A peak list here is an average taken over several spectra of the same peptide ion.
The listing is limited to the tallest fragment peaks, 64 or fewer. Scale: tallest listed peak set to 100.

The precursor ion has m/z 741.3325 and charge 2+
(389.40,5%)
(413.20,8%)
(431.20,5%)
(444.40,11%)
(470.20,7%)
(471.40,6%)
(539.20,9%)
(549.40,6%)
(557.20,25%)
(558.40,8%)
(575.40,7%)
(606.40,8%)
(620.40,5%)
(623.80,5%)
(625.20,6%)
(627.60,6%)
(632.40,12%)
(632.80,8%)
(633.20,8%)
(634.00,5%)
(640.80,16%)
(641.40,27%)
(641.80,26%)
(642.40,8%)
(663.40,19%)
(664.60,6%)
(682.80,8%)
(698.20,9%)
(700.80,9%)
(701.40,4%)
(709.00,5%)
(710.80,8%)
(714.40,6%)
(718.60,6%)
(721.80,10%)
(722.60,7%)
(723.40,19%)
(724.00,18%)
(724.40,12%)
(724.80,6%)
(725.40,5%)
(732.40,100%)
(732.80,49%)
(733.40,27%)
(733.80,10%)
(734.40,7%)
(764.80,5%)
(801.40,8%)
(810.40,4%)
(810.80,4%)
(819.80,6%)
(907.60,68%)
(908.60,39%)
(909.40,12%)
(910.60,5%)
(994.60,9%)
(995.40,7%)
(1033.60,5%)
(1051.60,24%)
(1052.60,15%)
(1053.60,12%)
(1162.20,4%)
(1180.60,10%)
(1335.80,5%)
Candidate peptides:
1. AETEGSPFGGC[Carbamidomethyl]LEK (0.99)
Modified residues: carbamidomethylation on C11; Elemental formula: C62H96N16O24S; Intensity explained: 51%; Bond coverage: 10 of 13; Order not shown by the fragments: A1-E2, L12-K14
Fragment matches: 389.40: y3 | 413.20: b4-18 | 431.20: b4 | 470.20: b5-18 | 549.40: y4 | 557.20: b6-18 | 575.40: b6 | 606.40: y5 | 632.40: y12-18^2 | 641.40: y12^2 | 663.40: y6 | 664.60: y6 13C | 732.40: parent-18^2 | 801.40: b8-18 | 810.40: y7 | 907.60: y8 | 908.60: y8 13C | 994.60: y9 | 995.40: y9 13C | 1033.60: y10-18 | 1051.60: y10 | 1052.60: y10 13C | 1180.60: y11

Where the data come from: Material from Danio rerio was analysed. Fragmentation type: CID. Fragments were measured at unit resolution, so match them within 0.5 m/z.